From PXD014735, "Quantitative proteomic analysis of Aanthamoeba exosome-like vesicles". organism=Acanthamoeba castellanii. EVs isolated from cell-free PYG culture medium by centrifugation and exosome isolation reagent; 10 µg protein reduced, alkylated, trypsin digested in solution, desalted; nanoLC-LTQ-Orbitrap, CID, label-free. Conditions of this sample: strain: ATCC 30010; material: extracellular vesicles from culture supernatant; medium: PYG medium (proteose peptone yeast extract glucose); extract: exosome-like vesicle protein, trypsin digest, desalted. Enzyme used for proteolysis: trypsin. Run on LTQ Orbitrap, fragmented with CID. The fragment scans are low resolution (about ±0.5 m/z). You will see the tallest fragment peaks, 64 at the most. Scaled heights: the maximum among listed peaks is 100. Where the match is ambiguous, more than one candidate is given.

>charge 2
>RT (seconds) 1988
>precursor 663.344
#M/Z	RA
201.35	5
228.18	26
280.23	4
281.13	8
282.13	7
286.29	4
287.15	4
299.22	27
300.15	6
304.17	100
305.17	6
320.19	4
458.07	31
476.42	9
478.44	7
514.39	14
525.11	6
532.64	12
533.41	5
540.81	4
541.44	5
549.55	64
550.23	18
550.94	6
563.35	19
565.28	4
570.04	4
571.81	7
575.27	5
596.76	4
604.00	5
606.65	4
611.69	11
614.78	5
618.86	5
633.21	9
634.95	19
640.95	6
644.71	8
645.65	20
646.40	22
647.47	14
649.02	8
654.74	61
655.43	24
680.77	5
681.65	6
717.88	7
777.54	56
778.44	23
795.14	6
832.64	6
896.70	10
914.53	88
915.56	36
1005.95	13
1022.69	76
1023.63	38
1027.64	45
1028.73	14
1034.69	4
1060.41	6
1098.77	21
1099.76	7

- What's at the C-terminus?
  It is arginine (R).

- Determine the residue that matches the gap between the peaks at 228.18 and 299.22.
  Difference 71.04, in line with alanine (A) (residue mass 71.04).

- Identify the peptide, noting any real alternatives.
  NLAIHLTSGDER
Reliability: 99%

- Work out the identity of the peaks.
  {"b(2)": 228.18, "b(3)-H2O": 281.13, "y(2)-H2O": 286.29, "y(2)-NH3": 287.15, "b(3)": 299.22, "y(2)": 304.17, "y(8)^2": 458.07, "y(4)": 476.42, "y(9)^2": 514.39, "b(5)": 549.55, "y(10)^2": 550.23, "y(5)": 563.35, "y(11)^2": 606.65, "y(6)-H2O": 646.40, "prec-H2O^2": 654.74, "y(7)": 777.54, "y(7) iso1": 778.44, "b(8)-H2O": 832.64, "y(8)": 914.53, "y(8) iso1": 915.56, "b(10)": 1022.69, "b(10) iso1": 1023.63, "y(9)": 1027.64, "y(9) iso1": 1028.73, "y(10)": 1098.77, "y(10) iso1": 1099.76}

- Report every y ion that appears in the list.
  y2, y4, y5, y7, y8, y9, y10 and y11.

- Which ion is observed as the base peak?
  mz=304.17; ion=y(2); description=the last 2 residues (ER), charge 1+

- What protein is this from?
  aspartyl aminopeptidase (ACA1_366690, L8GM39), residues 66 to 77.